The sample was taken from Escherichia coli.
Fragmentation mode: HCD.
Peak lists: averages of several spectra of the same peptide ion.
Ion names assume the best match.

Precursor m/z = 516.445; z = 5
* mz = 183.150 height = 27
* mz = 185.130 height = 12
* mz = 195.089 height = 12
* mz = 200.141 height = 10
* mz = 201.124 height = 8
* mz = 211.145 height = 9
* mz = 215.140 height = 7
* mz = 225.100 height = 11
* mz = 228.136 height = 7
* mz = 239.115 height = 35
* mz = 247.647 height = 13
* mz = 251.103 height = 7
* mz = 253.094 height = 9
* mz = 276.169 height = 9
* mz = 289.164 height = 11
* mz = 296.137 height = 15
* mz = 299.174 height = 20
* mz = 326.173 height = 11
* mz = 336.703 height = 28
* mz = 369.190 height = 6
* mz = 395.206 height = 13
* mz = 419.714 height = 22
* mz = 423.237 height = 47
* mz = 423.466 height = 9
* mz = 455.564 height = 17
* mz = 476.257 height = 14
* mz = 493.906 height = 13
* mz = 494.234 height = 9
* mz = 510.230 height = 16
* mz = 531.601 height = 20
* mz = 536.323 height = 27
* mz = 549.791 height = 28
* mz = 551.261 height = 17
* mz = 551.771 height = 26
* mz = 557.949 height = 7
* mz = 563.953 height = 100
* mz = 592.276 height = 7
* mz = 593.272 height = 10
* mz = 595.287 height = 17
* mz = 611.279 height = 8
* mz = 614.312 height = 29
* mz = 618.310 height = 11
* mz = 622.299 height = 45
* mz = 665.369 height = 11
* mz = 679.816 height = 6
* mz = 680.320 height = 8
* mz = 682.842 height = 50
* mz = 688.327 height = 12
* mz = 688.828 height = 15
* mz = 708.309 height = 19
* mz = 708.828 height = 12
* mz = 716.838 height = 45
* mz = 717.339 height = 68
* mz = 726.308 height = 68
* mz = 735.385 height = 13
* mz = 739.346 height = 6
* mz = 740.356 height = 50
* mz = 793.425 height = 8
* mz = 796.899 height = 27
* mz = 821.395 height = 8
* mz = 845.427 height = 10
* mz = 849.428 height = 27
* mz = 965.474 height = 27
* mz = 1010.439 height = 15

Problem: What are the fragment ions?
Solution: y3++ +YRR at 247.65, y6++ +GGE at 369.19, y7++ +T at 419.71, y8++ +I at 476.26, y9++ +F at 549.79, y10++ +E at 614.31, y11++ +H at 682.84, y11+++ at 455.56, y12++ +D at 740.36, y12+++ at 493.91, y13++ +L at 796.90, y13+++ at 531.60, y14++ +P at 845.43, y14+++ at 563.95, y15+++ +Y at 618.31, b2 +TH at 239.12, b3 +G at 296.14, b4 +V at 395.21, b5 +D at 510.23, b6 +T at 611.28, b7 +D at 726.31, y7-NH3 at 821.40, b6-H2O at 593.27, int PL-CO at 183.15, int HG at 195.09, int PL at 211.15, int IT at 215.14, int DH-CO at 225.10, int DH at 253.09, int PLD at 326.17, int PLDHE at 592.28, int PLDHEF at 739.35, y12+++ isotope at 494.23

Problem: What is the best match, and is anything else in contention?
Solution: THGVDTDYPLDHEFITGGEYRR
Confidence: 99%
Alternative assignments: none close